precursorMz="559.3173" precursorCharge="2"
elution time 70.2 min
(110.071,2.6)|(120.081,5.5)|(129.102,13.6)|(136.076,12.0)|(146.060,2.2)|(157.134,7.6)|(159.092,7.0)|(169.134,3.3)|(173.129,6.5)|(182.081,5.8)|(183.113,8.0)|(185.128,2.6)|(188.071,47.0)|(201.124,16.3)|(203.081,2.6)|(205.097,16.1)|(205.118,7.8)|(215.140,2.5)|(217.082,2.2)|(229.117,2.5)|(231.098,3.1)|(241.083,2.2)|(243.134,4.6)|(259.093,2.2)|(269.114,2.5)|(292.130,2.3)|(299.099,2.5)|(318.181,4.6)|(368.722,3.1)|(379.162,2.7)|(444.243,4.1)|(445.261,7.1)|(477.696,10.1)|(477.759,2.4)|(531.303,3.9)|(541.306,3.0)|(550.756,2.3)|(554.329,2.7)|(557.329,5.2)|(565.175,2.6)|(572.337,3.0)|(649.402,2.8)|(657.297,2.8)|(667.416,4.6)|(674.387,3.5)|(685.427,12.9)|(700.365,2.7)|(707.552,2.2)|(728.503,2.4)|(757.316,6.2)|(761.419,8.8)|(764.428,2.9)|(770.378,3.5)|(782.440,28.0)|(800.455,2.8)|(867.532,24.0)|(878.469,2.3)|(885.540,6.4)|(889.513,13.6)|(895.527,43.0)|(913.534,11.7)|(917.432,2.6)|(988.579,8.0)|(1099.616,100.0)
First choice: EVKSKLDIW 99%
Mods: none | Molecular formula: C52H84N12O15 | Matched intensity: 38% | Backbone bonds with an ion: 8 of 8 | Source protein: Nesprin-2 (SYNE2, Q8WXH0) | Neutral mass: 1116.620 Da
Annotated peaks:
ion	m/z
immonium W	159.092
a2	201.124
y1	205.097
b2	229.117
y2	318.181
b4	444.243
y7^2	445.261
b5-18	554.329
b5	572.337
b6-18	667.416
y5	674.387
b6	685.427
y6	761.419
b7-18	782.440
b7	800.455
a8	885.540
y7	889.513
b8-18	895.527
b8	913.534
y8	988.579

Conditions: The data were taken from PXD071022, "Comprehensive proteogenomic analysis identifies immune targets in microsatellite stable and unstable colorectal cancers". The sample was taken from Homo sapiens. Conditions of this sample: material: primary tumor tissue (large intestine); clinical group: colorectal adenocarcinoma; extract: HLA class I peptides (W6/32 immunoprecipitation). Sample preparation did not include digestion with a protease. These spectra were measured on Orbitrap Ascend.